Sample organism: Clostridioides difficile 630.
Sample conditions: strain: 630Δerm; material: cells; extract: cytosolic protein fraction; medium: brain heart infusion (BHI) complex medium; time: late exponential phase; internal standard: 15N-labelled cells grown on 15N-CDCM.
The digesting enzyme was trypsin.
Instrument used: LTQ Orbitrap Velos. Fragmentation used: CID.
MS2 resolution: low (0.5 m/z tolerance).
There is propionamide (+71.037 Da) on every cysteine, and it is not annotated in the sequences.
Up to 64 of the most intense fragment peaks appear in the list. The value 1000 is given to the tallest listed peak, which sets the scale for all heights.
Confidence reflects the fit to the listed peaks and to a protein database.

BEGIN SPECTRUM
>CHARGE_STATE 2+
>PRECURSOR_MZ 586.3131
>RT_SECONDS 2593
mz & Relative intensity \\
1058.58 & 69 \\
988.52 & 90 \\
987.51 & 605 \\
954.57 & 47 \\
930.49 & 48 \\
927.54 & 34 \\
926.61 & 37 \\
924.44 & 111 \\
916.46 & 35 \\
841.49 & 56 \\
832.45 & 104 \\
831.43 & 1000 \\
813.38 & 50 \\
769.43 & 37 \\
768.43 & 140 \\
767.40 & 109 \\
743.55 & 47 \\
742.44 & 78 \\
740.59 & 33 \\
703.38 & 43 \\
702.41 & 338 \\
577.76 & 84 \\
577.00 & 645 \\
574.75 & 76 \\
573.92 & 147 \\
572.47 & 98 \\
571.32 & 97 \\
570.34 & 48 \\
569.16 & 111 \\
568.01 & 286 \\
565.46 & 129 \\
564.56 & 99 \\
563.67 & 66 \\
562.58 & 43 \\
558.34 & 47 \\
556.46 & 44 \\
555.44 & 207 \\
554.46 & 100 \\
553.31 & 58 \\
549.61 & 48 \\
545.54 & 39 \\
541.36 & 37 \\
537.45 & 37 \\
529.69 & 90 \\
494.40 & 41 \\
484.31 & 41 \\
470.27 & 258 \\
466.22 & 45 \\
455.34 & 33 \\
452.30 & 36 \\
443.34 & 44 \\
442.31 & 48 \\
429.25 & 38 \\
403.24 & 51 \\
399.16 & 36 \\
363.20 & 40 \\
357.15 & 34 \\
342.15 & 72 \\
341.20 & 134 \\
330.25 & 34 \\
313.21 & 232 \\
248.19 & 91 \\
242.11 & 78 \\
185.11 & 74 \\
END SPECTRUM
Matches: {"IAGVEIPEDTK": "confident, 99%"}
PTMs: none
Elemental formula: C51H86N12O19
Monoisotopic mass: 1170.6132 Da
Precursor mass error: -1.3 ppm
Intensity explained: 60%
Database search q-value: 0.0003
From protein: Succinate-semialdehyde dehydrogenase (NAD(P)+) (sucD, Q185L7)
Residues: 313-323
Annotated peaks:
- b2, 185.11
- b3, 242.11
- y2, 248.19
- a4, 313.21
- b4, 341.20
- y3, 363.20
- a5, 442.31
- b5-H2O, 452.30
- b5, 470.27
- y9++, 494.40
- y10++, 529.69
- y5-H2O, 571.32
- precursor-H2O++, 577.00
- y6, 702.41
- y6 13C, 703.38
- y7-H2O, 813.38
- y7, 831.43
- y7 13C, 832.45
- b9, 924.44
- y8, 930.49
- y9, 987.51
- y9 13C, 988.52
- y10, 1058.58